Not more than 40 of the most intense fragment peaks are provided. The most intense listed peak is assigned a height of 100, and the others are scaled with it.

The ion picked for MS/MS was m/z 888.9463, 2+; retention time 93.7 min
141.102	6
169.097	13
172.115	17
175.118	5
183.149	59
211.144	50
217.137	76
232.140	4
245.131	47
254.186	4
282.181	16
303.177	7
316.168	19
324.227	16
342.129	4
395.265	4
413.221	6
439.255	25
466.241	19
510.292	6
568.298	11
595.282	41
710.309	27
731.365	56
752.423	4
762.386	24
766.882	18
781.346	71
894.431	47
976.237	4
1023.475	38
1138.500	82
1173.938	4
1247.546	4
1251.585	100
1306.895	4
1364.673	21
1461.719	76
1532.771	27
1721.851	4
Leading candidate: MIAPILDEIADEYAGR, 0.99
Chemical formula: C78H125N19O26S
Calculated mass: 1775.8764 Da
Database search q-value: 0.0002
Source protein: Thioredoxin (THSYN_13120, A0A2K8U876)
Position in protein: 38-53
Measured neutral mass: 1775.878 Da
Order taken from the database: M1-I2
Annotation:
141.102: internal AP-CO
169.097: internal AP
175.118: y(1)
183.149: internal PI-CO
211.144: internal PI
217.137: a(2)
232.140: y(2)
245.131: b(2)
282.181: internal IAP
303.177: y(3)
316.168: b(3)
324.227: internal PIL
395.265: internal IAPI
413.221: b(4)
439.255: internal PILD
466.241: y(4)
568.298: internal PILDE
595.282: y(5)
710.309: y(6)
731.365: y(13)++
766.882: y(14)++
781.346: y(7)
894.431: y(8)
1023.475: y(9)
1138.500: y(10)
1251.585: y(11)
1364.673: y(12)
1461.719: y(13)

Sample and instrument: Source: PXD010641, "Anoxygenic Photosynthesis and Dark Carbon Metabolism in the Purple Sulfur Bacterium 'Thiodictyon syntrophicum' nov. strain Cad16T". This sample is of Candidatus Thiodictyon syntrophicum str. Cad16 origin. Enzyme used for proteolysis: trypsin. Spectra were recorded on Q Exactive using HCD fragmentation.